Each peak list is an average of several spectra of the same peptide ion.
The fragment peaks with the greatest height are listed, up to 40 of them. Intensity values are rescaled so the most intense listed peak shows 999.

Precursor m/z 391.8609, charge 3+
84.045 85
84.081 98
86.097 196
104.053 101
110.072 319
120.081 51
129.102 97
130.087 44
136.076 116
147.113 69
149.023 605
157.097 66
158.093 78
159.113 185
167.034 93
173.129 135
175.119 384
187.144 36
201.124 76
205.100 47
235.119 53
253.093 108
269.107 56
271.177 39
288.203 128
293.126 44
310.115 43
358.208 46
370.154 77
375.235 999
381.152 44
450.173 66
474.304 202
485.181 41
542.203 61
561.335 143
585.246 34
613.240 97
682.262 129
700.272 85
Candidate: TMHDGASVSLR, confident, 99%
Share of listed intensity explained: 68%
Species: Escherichia coli
Peak assignments: 86.097 = imm. L/I | 104.053 = imm. M | 110.072 = imm. H | 158.093 = y1-NH3 | 173.129 = int SL-CO | 175.119 = y1 | 201.124 = int SL | 205.100 = a2 | 253.093 = int HD | 269.107 = int MH | 271.177 = y2-NH3 | 288.203 = y2 | 310.115 = int HDG | 358.208 = y3-NH3 | 370.154 = b3 | 375.235 = y3 | 381.152 = int HDGA | 474.304 = y4 | 485.181 = b4 | 542.203 = b5 | 561.335 = y5 | 585.246 = a6 | 613.240 = b6 | 682.262 = b7-H2O | 700.272 = b7

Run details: Species of origin: Escherichia coli. Note that fragmentation was by HCD.